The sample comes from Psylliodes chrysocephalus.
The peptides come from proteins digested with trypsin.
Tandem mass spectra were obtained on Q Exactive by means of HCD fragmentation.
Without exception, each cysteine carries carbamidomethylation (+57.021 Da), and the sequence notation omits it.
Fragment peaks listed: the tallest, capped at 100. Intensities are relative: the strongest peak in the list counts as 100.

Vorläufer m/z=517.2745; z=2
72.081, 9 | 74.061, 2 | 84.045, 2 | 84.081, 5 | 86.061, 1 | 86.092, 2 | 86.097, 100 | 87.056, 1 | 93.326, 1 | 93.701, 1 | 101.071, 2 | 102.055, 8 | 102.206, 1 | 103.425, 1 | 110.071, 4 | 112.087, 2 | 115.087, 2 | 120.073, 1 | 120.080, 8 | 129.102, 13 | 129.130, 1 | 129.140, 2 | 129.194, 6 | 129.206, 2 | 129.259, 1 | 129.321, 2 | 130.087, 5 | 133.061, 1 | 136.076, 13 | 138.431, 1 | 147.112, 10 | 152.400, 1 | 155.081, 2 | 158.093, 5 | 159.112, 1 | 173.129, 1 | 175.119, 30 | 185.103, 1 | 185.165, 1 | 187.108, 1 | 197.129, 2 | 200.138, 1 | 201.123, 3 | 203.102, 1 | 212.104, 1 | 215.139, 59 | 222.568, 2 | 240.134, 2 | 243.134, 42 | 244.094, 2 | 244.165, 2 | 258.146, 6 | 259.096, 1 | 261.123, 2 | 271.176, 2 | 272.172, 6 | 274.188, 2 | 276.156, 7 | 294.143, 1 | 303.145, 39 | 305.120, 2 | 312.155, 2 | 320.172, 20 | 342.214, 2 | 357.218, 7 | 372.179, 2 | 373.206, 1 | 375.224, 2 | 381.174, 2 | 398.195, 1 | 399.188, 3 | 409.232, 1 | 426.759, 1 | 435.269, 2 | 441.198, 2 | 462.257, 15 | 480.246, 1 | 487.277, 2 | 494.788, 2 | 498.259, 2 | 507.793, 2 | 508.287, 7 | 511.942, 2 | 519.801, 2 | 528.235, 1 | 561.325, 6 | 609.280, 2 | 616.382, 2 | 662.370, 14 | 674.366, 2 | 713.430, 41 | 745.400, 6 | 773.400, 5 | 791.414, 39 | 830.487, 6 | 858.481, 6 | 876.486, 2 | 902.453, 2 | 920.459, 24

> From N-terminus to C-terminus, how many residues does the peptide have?
9 residues long.

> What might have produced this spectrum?
IEETVSVEK (0.99)

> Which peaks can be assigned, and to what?
  147.112 y1+ +K
  276.156 y2+ +E
  375.224 y3+ +V
  462.257 y4+ +S
  561.325 y5+ +V
  662.370 y6+ +T
  791.414 y7+ +E
  920.459 y8+ +E
  243.134 b2+ +IE
  372.179 b3+ +E
  129.102 y1-H2O+
  130.087 y1-NH3+
  258.146 y2-H2O+
  357.218 y3-H2O+
  773.400 y7-H2O+
  902.453 y8-H2O+
  215.139 a2+
  159.112 internal VS-CO
  173.129 internal TV-CO
  187.108 internal VS
  201.123 internal TV
  72.081 V immonium
  74.061 T immonium
  84.045 E-H2O immonium
  84.081 K-NH3 immonium
  86.097 L/I immonium
  102.055 E immonium

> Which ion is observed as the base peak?
The signal at m/z 86.097 is annotated L/I immonium: the immonium ion of leucine or isoleucine.

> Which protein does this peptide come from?
Smoothelin domain-containing protein (PSYICH_LOCUS10313, A0A9P0CW00), residues 3624 to 3632.

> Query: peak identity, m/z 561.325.
Peak at m/z 561.325, assigned y5+: the last 5 residues (VSVEK), charge 1+.

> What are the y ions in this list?
y1, y2, y3, y4, y5, y6, y7 and y8.